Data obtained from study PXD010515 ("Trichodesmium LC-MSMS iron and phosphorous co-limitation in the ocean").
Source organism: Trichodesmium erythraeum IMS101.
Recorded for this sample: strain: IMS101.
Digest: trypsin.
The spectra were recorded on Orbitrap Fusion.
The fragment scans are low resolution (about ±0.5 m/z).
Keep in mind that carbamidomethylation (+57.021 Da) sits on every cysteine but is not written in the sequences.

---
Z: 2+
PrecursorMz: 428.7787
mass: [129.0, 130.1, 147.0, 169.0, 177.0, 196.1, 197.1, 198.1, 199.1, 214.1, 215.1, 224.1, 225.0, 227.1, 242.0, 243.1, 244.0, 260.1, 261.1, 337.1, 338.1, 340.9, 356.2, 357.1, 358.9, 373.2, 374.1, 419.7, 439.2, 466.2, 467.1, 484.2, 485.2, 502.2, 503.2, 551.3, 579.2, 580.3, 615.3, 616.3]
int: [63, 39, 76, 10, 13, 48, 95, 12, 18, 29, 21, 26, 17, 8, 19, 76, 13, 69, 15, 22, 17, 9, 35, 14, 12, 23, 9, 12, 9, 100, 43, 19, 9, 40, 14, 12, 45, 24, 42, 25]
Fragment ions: 129.0 is y1-H2O; 147.0 is y1; 214.1 is a2; 224.1 is b2-H2O; 242.0 is b2; 260.1 is y2; 337.1 is b3-H2O; 373.2 is y3; 419.7 is p-H2O²⁺; 466.2 is b4-H2O; 467.1 is b4-H2O+i; 484.2 is b4; 502.2 is y4; 503.2 is y4+i; 579.2 is b5-H2O; 615.3 is y5
Top candidate: QILEILK
Certainty: 0.50
Could also be: QILELLK (0.50)
The I/L forms fit the peaks equally well.
Measured neutral mass: 855.543 Da